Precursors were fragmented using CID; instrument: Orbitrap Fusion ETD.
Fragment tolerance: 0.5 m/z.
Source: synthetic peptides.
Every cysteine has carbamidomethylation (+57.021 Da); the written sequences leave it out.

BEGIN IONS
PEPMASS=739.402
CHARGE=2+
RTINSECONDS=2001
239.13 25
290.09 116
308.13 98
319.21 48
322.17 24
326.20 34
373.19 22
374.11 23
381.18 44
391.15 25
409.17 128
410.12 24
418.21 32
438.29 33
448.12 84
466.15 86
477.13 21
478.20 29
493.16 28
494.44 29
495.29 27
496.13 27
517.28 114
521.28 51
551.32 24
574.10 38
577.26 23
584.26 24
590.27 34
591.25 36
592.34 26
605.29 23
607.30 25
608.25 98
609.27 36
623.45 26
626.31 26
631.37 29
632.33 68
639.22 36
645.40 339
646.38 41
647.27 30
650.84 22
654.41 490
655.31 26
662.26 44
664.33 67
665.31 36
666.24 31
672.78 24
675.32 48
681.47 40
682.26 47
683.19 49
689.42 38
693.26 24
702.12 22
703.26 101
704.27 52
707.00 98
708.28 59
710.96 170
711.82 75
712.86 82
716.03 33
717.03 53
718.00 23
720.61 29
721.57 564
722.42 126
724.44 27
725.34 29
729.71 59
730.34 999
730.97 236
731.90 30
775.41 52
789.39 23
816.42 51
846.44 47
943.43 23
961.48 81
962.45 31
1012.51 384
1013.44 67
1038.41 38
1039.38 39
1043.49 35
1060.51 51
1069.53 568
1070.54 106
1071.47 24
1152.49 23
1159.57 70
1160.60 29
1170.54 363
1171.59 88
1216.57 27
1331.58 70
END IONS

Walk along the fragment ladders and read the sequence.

Precursor record: m/z 739.402 | charge 2+ | neutral mass 1476.789 Da.

Reading the y ions from the C-terminus, with water plus a proton (19.018) as the start:
y ion 319.21: +300.19 = perhaps H + Y, or N + W (order unknown)
y ion 418.21: +99.00 = V
y ion 517.28: +99.07 = V
y ion 632.33: +115.05 = D
y ion 703.26: +70.93 = A
y ion 816.42: +113.16 = L/I
y ion 1012.51: +196.09 = perhaps P + V (order unknown)
y ion 1069.53: +57.02 = G
y ion 1170.54: +101.01 = T
Step from the final y ion to the whole peptide (MH+): 307.26 = perhaps C(+57.02) + F, or C(+57.02) + M(+15.99) (order unknown)

The b ions, taken from the N-terminus, build up from a proton (1.007):
b ion 308.13: +307.12 = perhaps C(+57.02) + F, or C(+57.02) + M(+15.99) (order unknown)
b ion 409.17: +101.04 = T
b ion 466.15: +56.98 = G
b ion 662.26: +196.11 = perhaps P + V (order unknown)
b ion 775.41: +113.15 = L/I
b ion 846.44: +71.03 = A
b ion 961.48: +115.04 = D
b ion 1060.51: +99.03 = V
b ion 1159.57: +99.06 = V
b ion 1216.57: +57.00 = G
b ion 1331.58: +115.01 = D
Step from the final b ion to the whole peptide (MH+ - H2O): 128.21 = K/Q

Together the steps give {307.12}TG{196.11}LADVVGD(K/Q), with each open stretch written as its mass. Each L may be isoleucine.

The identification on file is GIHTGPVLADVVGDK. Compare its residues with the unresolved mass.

Gap 307.12 -> GIH (307.164)
Gap 196.11 -> PV (196.121)
Total: 1476.794 Da calculated, 1476.789 Da from the precursor.

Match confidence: confident, 99%
Identified fragments: 730.34 (precursor-H2O 2+), 1069.53 (y11), 654.41 (y13 2+), 1012.51 (y10), 1170.54 (y12), 645.40 (y13-H2O 2+), 710.96 (y14 2+), 409.17 (b4), 290.09 (b3-H2O), 517.28 (y5), 1070.54 (y11 isotope), 703.26 (y7), 308.13 (b3), 1171.59 (y12 isotope), 466.15 (b5), 448.12 (b5-H2O), 961.48 (b10), 1159.57 (b12), 1331.58 (b14), 632.33 (y6), 1013.44 (y10 isotope), 775.41 (b8), 704.27 (y7 isotope), 1060.51 (b11), 816.42 (y8), 319.21 (y3), 846.44 (b9), 662.26 (b7), 381.18 (a4), 438.29 (a5), 418.21 (y4), 962.45 (b10 isotope), 1160.60 (b12 isotope), 1216.57 (b13), 391.15 (b4-H2O), 410.12 (b4 isotope), 943.43 (b10-H2O)